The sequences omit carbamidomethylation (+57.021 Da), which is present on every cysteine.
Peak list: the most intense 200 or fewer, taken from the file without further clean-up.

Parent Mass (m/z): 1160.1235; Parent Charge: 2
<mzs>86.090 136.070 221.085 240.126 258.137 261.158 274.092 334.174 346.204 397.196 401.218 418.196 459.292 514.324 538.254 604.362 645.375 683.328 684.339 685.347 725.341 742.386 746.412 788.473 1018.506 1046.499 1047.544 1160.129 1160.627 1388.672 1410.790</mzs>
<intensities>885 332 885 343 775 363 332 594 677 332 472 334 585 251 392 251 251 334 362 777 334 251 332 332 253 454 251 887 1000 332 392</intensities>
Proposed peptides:
  GYIFIDEAHITEALTWLAQK, probability 90%
Chemical formula: C109H163N25O31 | Calculated monoisotopic mass: 2318.1947 Da | Precursor mass error: +16.3 ppm | Bond coverage: 7 of 19 | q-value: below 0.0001 | Taxon: Bos taurus
Peak annotations: 334.174 b3+ | 346.204 y3+ | 401.218 int LTW | 459.292 y4+ | 645.375 y5+ | 746.412 y6+ | 1046.499 b9+ | 1410.790 y12+

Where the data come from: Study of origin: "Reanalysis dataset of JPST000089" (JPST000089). Organism(s): Homo sapiens. Peptides were identified with three search engines combined by a search-engine-independent score at 1% false discovery rate. Runs appear to be repeated analyses of one cell line without experimental groups. The protein sample was treated with trypsin for digestion. Measurements were performed with TripleTOF 5600 as the instrument.